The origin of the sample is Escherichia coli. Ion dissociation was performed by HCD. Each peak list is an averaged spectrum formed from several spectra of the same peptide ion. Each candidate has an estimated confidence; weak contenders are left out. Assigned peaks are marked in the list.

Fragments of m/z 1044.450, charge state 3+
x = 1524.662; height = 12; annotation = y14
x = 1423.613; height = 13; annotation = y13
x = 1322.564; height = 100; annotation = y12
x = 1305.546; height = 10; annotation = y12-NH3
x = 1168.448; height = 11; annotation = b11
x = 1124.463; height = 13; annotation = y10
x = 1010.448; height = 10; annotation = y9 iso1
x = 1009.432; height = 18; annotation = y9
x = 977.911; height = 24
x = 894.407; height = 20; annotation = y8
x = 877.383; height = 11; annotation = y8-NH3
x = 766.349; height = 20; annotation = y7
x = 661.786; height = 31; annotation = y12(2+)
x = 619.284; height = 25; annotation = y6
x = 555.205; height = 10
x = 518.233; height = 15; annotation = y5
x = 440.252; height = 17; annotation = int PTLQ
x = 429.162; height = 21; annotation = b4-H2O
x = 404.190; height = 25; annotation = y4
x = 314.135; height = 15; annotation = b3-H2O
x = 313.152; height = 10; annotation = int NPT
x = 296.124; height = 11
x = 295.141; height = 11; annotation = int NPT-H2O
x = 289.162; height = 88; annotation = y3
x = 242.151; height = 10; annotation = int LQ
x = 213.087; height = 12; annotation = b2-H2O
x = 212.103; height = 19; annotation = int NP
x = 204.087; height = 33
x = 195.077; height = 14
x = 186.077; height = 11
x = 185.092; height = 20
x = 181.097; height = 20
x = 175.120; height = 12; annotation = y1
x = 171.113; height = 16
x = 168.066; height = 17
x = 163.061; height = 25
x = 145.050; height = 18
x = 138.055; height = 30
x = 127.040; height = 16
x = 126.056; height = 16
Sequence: ETTDSGM(ox)TTNNPTLQTTPTDDQFTNN(deam)GGR
Estimated confidence: 90%
Molecular formula: C124H195N37O56S; Bonds covered: 13 of 28; Residues the ladder does not order: E1-N11, P12-Q15, P18-T19